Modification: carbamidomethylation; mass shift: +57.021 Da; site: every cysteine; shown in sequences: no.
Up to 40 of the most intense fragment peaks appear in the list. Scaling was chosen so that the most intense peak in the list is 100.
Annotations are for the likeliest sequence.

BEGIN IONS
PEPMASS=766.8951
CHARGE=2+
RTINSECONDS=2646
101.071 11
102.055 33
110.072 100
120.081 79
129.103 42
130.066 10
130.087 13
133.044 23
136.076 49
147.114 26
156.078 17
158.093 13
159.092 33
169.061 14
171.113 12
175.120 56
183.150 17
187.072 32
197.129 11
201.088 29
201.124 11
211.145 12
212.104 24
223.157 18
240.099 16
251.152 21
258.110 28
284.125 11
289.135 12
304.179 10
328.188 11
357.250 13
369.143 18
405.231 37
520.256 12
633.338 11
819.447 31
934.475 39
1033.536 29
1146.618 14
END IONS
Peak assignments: a1 at 102.055 | y1-NH3 at 158.093 | b2-H2O at 169.061 | y1 at 175.120 | b2 at 187.072 | b3-H2O at 240.099 | b3 at 258.110 | y2-NH3 at 289.135 | int. LVD at 328.188 | b4-H2O at 369.143 | y3 at 405.231 | y4 at 520.256 | y5 at 633.338 | y7 at 819.447 | y8 at 934.475 | y9 at 1033.536 | y10 at 1146.618
Call: EGAELVDSVLDVMR
Confidence: high
Other contenders: -
Chemical formula: C64H109N17O24S; Explained intensity: 41%; Bond coverage: 10 of 13; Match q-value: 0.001; Precursor neutral mass: 1531.776 Da; Order taken from the database: E1-G2, S8-V9, V12-M13

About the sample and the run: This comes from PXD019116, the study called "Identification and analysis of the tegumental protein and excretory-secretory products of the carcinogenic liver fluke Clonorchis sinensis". Organisms in this study: Rattus norvegicus and Clonorchis sinensis. Sample details: time: adult stage. The enzyme used for digestion was trypsin. Spectra were acquired on LTQ Orbitrap Elite.